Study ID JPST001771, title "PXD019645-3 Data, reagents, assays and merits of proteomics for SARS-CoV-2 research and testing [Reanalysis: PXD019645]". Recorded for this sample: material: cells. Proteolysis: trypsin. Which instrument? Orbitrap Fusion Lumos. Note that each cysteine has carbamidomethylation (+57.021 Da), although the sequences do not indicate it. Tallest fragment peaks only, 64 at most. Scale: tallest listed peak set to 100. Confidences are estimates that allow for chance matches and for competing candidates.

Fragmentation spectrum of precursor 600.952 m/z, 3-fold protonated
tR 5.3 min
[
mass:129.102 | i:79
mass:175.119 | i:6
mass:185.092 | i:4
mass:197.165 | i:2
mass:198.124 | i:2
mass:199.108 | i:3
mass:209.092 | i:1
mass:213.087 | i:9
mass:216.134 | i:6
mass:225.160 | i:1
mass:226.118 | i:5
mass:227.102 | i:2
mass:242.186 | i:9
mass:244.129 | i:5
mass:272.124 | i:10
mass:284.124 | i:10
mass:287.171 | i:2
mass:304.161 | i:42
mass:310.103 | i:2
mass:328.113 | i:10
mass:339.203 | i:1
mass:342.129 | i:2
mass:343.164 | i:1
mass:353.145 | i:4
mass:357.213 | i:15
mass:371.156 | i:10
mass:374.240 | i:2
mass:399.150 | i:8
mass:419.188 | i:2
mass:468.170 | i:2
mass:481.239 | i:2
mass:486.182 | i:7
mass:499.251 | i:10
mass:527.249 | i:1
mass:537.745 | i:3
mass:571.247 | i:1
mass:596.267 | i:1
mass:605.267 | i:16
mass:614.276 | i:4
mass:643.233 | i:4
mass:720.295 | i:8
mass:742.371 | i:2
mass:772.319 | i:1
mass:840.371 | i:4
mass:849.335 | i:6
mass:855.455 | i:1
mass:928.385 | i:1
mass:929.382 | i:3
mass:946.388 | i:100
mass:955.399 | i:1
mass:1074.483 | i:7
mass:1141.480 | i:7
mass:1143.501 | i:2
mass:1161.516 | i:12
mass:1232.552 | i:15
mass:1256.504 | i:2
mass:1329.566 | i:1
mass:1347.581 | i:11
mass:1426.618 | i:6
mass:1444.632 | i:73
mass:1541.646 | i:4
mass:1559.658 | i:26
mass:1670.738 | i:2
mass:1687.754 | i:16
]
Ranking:
  IKDPDASKPEDWDER: very strong, 99%
Mods: none | Monoisotopic mass: 1799.8326 Da | Precursor neutral mass: 1799.834 Da | Residues the ladder does not order: none
Ion assignments: 946.388 = y7; 1444.632 = y12; 304.161 = y2; 1559.658 = y13; 1687.754 = y14; 605.267 = y4; 1232.552 = y10; 357.213 = b3; 1161.516 = y9; 1347.581 = y11; 371.156 = internal PDAS; 328.113 = internal DPD; 499.251 = internal PDASK; 284.124 = internal PDA; 213.087 = internal DP; 242.186 = b2; 720.295 = y5; 399.150 = internal DPDA; 1074.483 = y8; 849.335 = y6; 216.134 = internal SK; 1426.618 = y12-H2O; 175.119 = y1; 244.129 = internal KD; 1541.646 = y13-H2O; 185.092 = internal DP-CO; 643.233 = internal PEDWD; 537.745 = y8++; 199.108 = internal PE-CO; 227.102 = internal PE; 419.188 = y3; 342.129 = internal PED; 287.171 = internal ASK; 1670.738 = y14-NH3; 1143.501 = y9-H2O; 198.124 = internal SK-H2O; 225.160 = b2-NH3; 928.385 = y7-H2O; 339.203 = b3-H2O; 1329.566 = y11-H2O; 209.092 = internal PE-H2O; 855.455 = b8